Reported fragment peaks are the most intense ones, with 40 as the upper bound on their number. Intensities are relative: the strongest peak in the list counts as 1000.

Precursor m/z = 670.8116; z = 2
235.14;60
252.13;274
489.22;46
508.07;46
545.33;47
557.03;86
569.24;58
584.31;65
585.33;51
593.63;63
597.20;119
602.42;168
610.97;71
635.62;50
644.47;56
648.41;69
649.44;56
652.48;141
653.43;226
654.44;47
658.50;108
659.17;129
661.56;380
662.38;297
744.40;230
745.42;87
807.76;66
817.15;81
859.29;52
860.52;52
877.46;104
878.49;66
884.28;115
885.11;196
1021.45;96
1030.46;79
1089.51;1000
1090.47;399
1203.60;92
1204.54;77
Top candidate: HNPDAANLAMMR
Estimated confidence: 0.90
Modifications: none
Error: -2.9 ppm
Share of listed intensity explained: 49%
Cleavages seen: 4 of 11
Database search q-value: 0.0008
Neutral mass: 1339.609 Da
Order not fixed by the main ion series: P3-D4, A5-L8, A9-R12
Identified fragments: 235.14: b2-NH3; 252.13: b2; 508.07: y4; 545.33: y10^2; 602.42: y11^2; 661.56: precursor-H2O^2; 877.46: y8; 878.49: y8+i; 1089.51: y10; 1090.47: y10+i; 1203.60: y11; 1204.54: y11+i

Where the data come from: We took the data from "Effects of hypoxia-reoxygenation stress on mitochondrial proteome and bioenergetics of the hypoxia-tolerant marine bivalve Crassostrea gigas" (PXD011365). The sample was sourced from Magallana gigas. Sample details: material: gill mitochondria; extract: phosphoprotein-enriched mitochondrial proteins. enzyme=trypsin. MS2 resolution: low (0.5 m/z tolerance).